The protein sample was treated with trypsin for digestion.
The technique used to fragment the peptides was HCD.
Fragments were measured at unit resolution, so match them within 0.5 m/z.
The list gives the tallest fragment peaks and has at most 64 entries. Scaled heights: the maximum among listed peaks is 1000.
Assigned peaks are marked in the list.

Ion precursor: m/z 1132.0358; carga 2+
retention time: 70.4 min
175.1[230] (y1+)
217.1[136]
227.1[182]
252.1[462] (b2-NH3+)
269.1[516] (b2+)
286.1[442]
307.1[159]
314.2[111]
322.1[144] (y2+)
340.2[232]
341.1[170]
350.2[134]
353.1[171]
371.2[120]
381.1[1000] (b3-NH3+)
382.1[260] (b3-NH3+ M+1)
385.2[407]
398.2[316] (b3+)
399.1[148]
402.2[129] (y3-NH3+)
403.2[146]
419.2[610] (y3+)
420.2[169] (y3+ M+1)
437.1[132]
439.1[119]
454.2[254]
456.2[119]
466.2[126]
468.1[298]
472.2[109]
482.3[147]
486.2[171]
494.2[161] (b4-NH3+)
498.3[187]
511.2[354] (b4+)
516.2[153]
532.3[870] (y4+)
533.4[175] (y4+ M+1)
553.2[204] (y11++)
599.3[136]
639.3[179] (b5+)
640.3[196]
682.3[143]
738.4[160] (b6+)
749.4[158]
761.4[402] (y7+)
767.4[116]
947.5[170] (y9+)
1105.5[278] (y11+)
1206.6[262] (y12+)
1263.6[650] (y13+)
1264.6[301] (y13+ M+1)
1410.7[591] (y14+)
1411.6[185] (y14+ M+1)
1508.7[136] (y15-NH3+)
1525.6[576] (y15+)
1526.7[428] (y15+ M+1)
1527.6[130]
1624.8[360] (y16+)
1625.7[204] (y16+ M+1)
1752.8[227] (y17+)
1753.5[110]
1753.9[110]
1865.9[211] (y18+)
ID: [+57.0215]-NPELQVDFGTGTGEGGDIPFR - 45%
Observed mass: 2262.057 Da